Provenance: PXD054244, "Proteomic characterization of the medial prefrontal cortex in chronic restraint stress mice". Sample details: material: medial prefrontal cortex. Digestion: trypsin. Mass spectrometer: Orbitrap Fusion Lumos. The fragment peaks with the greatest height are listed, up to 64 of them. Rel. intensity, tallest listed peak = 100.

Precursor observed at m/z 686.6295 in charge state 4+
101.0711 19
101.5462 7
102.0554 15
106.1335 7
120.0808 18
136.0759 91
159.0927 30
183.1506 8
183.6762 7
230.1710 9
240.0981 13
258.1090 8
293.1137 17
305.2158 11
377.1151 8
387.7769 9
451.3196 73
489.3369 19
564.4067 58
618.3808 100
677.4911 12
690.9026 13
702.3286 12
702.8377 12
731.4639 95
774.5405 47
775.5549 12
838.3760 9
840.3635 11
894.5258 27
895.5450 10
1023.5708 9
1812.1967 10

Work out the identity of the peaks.
  451.3196 y1+ +K[+304.2071]
  564.4067 y2+ +L
  677.4911 y3+ +L
  774.5405 y4+ +P
  387.7769 y4++
  489.3369 b2+ +[+304.2071]-AI
  618.3808 b3+ +E
  731.4639 b4+ +I
  894.5258 b5+ +Y
  1023.5708 b6+ +E
  240.0981 internal EQ-H2O
  258.1090 internal EQ
  293.1137 internal YE
  377.1151 internal M[+15.9949]DN
  101.0711 immonium Q
  102.0554 immonium E
  136.0759 immonium Y
  305.2158 intact tag

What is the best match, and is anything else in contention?
[+304.2071]-AIEIYEQVGANTM[+15.9949]DNPLLK[+304.2071]
Reliability: firm

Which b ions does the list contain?
b2, b3, b4, b5 and b6.

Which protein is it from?
Beta-soluble NSF attachment protein (Napb, P28663), residues 181 to 199.

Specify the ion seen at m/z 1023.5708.
The peak at m/z 1023.5708 comes from b6+, that is, the first 6 residues (AIEIYE), charge 1+.